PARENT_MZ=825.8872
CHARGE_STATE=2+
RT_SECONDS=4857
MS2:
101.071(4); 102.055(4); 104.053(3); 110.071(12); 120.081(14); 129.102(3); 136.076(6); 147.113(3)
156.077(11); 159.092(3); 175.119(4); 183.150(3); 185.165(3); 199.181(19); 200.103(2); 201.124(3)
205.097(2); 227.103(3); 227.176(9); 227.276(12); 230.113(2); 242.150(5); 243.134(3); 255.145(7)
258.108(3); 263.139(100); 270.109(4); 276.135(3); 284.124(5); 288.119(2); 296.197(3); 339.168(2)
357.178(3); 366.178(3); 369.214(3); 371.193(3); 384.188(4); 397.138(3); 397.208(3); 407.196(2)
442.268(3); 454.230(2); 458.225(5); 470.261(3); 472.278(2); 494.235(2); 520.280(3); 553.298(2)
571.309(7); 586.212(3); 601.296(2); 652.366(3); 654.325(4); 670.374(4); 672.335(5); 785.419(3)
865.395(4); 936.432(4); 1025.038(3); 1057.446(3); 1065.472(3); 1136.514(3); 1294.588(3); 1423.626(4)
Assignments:
263.139 → y2 +PF
1057.446 → b11
586.212 → b6-H2O
270.109 → int(GET-H2O)
276.135 → int(GFA)
284.124 → int(PEG)
288.119 → int(GET)
357.178 → int(EGIG)
397.208 → int(PEGI)
454.230 → int(PEGIG)
601.296 → int(PEGIGF)
102.055 → imm. E
120.081 → imm. F
Interpretation: SNDGETPEGIGFAIPF
Conf.: about even

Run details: Digestion protease: trypsin. Precursor fragmentation: HCD.